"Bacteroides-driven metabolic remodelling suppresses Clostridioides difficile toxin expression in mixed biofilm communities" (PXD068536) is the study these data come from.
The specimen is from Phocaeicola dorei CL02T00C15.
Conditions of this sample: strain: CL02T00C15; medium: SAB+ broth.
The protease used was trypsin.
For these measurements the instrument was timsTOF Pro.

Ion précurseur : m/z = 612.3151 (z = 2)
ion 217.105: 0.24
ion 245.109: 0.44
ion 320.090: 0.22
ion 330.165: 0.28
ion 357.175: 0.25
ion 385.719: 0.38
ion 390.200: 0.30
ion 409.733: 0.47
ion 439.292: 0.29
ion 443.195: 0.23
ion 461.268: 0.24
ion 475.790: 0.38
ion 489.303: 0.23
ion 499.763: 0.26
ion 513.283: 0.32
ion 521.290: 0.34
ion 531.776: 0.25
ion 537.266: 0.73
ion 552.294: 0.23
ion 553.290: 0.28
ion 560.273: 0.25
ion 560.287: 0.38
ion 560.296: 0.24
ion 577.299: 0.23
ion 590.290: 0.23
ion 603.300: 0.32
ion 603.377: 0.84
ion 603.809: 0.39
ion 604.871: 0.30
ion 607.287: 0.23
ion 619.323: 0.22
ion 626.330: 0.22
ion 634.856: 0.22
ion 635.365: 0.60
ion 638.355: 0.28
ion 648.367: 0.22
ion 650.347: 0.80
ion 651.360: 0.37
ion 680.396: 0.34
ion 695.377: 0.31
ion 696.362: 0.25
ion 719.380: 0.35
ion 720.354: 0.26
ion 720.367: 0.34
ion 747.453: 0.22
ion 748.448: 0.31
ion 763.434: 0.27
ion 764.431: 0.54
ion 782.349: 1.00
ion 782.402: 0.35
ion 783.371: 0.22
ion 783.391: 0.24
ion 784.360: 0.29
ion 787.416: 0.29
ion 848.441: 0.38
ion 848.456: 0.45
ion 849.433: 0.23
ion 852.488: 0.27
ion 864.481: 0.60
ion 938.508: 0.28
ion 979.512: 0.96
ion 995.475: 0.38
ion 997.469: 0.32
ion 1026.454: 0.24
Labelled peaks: 390.200: y3+, 537.266: y4+, 650.347: y5+, 763.434: y6+, 864.481: y7+, 979.512: y8+, 443.195: b4-H2O+, 603.809: precursor-NH3++, 330.165: internal IDT
Match: MIDTIIFQDK
Certainty: 90%
Other candidates: nothing close
Modifications: none | Elemental formula: C55H90N12O17S | Calculated mass: 1222.6268 Da | Error: -9.1 ppm | Bonds covered: 6 of 9 | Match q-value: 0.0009